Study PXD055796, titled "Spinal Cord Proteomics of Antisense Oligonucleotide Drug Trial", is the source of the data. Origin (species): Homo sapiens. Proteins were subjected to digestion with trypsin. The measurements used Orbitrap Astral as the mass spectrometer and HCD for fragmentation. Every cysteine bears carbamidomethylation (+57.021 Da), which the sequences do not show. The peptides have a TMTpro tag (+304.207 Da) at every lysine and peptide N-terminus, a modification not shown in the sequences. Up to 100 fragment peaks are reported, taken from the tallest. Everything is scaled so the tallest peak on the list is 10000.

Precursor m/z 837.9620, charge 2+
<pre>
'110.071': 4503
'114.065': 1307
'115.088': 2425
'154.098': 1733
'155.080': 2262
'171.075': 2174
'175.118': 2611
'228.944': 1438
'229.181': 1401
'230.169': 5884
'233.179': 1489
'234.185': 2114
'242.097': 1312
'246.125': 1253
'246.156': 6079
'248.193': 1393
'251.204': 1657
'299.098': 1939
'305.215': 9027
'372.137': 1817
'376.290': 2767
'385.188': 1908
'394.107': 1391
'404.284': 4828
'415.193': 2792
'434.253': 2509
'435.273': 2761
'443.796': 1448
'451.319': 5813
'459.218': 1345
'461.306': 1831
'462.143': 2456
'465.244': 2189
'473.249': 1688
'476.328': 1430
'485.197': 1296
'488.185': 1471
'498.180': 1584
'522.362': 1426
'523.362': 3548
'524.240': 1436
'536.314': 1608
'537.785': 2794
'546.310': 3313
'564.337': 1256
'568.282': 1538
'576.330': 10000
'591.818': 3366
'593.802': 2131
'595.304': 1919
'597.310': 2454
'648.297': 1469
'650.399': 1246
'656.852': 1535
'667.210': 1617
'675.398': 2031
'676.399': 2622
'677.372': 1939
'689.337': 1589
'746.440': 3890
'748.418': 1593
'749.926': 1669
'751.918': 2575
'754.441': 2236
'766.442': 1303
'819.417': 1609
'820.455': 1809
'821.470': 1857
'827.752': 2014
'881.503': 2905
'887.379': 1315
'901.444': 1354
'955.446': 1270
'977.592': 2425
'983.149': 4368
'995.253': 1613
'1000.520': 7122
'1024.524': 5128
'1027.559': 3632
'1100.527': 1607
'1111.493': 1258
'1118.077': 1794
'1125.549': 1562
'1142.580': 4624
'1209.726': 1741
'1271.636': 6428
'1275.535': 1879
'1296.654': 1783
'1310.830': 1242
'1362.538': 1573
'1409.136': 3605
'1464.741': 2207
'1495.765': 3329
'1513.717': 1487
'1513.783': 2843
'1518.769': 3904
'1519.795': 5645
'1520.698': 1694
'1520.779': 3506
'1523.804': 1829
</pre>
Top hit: VGDVAYDEAK
Estimated probability: 99%
Molecular formula: C62[13C]14H121N13[15N]4O24
Calculated monoisotopic mass: 1673.9121 Da
Precursor error: -1.6 ppm
Termini: one end was not made by the enzyme
Residues the ladder does not order: none
Annotated peaks: 305.215 intact tag | 376.290 a1 | 404.284 b1 | 451.319 y1 | 461.306 b2 | 465.244 y5(2+) | 522.362 y2 | 576.330 b3 | 675.398 b4 | 746.440 b5 | 748.418 y4-H2O | 766.442 y4 | 1000.520 y6 | 1024.524 b7 | 1271.636 y9